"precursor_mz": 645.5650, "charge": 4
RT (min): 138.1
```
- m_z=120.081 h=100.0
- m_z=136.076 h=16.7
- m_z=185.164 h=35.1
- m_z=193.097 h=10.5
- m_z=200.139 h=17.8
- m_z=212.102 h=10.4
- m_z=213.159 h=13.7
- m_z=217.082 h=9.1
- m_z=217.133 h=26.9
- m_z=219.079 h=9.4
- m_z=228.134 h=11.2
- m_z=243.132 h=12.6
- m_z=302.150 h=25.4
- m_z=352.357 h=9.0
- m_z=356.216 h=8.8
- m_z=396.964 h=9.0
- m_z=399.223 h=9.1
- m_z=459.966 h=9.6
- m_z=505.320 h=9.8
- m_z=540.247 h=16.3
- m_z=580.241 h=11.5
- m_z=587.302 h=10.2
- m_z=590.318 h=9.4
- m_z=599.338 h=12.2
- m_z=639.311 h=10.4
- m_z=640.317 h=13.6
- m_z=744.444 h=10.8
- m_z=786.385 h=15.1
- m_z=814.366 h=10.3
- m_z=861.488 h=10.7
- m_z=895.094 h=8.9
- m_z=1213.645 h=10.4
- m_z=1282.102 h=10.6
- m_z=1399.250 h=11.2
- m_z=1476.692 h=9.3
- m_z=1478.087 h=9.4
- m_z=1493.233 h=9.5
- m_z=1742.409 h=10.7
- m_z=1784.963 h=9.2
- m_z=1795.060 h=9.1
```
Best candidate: VLASSELPFGYDALNDTFVDMFK, tentative, 60%; something unlisted, tentative, 40%
Assigned peaks:
```
- m_z=120.081 h=100.0 assignment=F immonium
- m_z=136.076 h=16.7 assignment=Y immonium
- m_z=185.164 h=35.1 assignment=a2
- m_z=193.097 h=10.5 assignment=?
- m_z=200.139 h=17.8 assignment=?
- m_z=212.102 h=10.4 assignment=?
- m_z=213.159 h=13.7 assignment=b2
- m_z=217.082 h=9.1 assignment=?
- m_z=217.133 h=26.9 assignment=?
- m_z=219.079 h=9.4 assignment=?
- m_z=228.134 h=11.2 assignment=?
- m_z=243.132 h=12.6 assignment=?
- m_z=302.150 h=25.4 assignment=int. PFG
- m_z=352.357 h=9.0 assignment=?
- m_z=356.216 h=8.8 assignment=?
- m_z=396.964 h=9.0 assignment=?
- m_z=399.223 h=9.1 assignment=?
- m_z=459.966 h=9.6 assignment=?
- m_z=505.320 h=9.8 assignment=?
- m_z=540.247 h=16.3 assignment=y4
- m_z=580.241 h=11.5 assignment=int. PFGYD
- m_z=587.302 h=10.2 assignment=b6
- m_z=590.318 h=9.4 assignment=?
- m_z=599.338 h=12.2 assignment=?
- m_z=639.311 h=10.4 assignment=y5
- m_z=640.317 h=13.6 assignment=?
- m_z=744.444 h=10.8 assignment=?
- m_z=786.385 h=15.1 assignment=y6
- m_z=814.366 h=10.3 assignment=?
- m_z=861.488 h=10.7 assignment=?
- m_z=895.094 h=8.9 assignment=?
- m_z=1213.645 h=10.4 assignment=?
- m_z=1282.102 h=10.6 assignment=?
- m_z=1399.250 h=11.2 assignment=?
- m_z=1476.692 h=9.3 assignment=?
- m_z=1478.087 h=9.4 assignment=?
- m_z=1493.233 h=9.5 assignment=?
- m_z=1742.409 h=10.7 assignment=?
- m_z=1784.963 h=9.2 assignment=?
- m_z=1795.060 h=9.1 assignment=?
```

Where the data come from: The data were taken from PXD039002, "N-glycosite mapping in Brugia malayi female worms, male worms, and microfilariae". This one is from Brugia malayi. Conditions of this sample: material: whole worms; time: adult female; treatment: PNGase F deglycosylation in 18O water; extract: total tryptic peptides (no enrichment). Digested with trypsin. Spectra were recorded on Q Exactive using HCD fragmentation.